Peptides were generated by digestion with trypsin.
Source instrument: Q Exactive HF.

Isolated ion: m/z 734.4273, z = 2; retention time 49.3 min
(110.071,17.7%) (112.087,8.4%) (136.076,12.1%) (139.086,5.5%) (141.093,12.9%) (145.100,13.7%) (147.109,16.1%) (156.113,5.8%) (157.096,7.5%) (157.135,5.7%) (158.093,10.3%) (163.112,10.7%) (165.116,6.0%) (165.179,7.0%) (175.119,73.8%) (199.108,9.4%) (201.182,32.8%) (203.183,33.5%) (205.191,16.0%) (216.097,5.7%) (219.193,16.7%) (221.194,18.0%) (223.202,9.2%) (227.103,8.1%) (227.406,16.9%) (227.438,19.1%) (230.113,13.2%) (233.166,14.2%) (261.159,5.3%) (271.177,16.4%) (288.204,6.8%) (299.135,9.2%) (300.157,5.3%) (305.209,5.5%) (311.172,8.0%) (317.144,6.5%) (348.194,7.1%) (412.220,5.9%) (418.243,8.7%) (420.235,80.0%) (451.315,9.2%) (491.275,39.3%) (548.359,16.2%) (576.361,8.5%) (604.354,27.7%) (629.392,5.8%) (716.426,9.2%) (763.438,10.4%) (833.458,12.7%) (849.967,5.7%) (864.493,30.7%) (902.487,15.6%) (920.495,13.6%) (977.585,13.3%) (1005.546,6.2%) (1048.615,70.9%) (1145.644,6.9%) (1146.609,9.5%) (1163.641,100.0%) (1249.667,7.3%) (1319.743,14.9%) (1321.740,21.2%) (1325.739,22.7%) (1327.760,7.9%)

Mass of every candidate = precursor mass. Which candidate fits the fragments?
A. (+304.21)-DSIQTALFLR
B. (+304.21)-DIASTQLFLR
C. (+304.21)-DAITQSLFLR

C, which is (+304.21)-DAITQSLFLR. Looking at matched b and y ions, we get 6 for A, 8 for B and 12 for C.

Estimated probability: 0.99
Peak assignments: [(175.12, "y1 +R"), (288.20, "y2 +L"), (548.36, "y4 +LF"), (763.44, "y6 +QS"), (864.49, "y7 +T"), (977.59, "y8 +I"), (1048.62, "y9 +A"), (420.24, "b1 +(+304.21)-D"), (491.28, "b2 +A"), (604.35, "b3 +I"), (833.46, "b5 +TQ"), (920.50, "b6 +S"), (158.09, "y1-NH3"), (271.18, "y2-NH3"), (418.24, "y3-NH3"), (902.49, "b6-H2O"), (1163.64, "b8-NH3"), (576.36, "a3"), (216.10, "int(QS)"), (230.11, "int(TQ)"), (233.17, "int(LF-CO)"), (261.16, "int(LF)"), (299.14, "int(TQS-H2O)"), (317.14, "int(TQS)"), (348.19, "int(SLF)"), (112.09, "immonium R-NH3"), (305.21, "whole tag")]